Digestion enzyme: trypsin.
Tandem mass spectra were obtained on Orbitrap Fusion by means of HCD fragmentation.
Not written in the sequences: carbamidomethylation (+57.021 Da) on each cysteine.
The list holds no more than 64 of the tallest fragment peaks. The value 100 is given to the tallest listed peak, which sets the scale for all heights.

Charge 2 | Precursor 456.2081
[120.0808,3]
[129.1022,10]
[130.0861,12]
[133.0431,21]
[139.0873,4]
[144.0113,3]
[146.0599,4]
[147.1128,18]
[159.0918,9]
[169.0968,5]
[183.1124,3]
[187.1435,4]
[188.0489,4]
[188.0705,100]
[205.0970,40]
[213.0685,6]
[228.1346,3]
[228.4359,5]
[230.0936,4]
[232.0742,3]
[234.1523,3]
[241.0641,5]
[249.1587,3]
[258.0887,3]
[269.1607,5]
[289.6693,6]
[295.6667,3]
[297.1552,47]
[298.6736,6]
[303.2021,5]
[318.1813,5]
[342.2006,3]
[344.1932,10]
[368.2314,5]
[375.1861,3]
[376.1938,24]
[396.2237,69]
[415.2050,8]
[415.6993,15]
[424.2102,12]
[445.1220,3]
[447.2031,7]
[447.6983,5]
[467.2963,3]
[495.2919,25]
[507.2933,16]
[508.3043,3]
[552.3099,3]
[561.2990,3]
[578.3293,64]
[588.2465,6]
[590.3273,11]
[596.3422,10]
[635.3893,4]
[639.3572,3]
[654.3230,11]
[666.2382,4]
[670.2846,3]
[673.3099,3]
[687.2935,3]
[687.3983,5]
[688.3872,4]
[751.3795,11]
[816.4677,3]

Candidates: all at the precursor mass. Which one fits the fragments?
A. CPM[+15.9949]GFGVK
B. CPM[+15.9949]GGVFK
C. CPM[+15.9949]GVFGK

A, namely CPM[+15.9949]GFGVK. Series b and y, matched ions: 8 for A, 6 for B and 6 for C.

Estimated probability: 99%
Fragment matches:
120.0808 imm(F)
129.1022 y1-H2O
130.0861 y1-NH3
133.0431 a1
147.1128 y1
230.0936 a2
258.0887 b2
303.2021 y3
344.1932 y7-CH4SO++
376.1938 y7++
424.2102 prec-CH4SO++
447.2031 prec-H2O++
447.6983 prec-NH3++
507.2933 y5
590.3273 y6-CH4SO
654.3230 y6
666.2382 b6
751.3795 y7